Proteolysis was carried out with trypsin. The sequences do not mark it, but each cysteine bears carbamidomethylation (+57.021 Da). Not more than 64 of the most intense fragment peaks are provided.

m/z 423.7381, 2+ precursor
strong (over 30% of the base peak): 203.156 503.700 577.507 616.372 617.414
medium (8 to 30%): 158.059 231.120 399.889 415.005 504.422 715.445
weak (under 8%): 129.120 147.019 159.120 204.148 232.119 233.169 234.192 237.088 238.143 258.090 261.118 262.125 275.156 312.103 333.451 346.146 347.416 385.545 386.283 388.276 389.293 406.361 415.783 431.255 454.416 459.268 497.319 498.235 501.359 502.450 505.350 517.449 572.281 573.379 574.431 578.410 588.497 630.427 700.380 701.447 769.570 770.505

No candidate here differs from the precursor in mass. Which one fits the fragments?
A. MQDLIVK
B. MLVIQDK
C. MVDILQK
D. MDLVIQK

C, MVDILQK. Counting the matched b and y ions gives 2 for A, 2 for B, 6 for C and 2 for D.

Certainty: 0.98
What each peak is:
y5: 616.37
y6: 715.45
b2: 231.12
y4: 501.36
b3: 346.15
b6: 700.38
b2 isotope: 232.12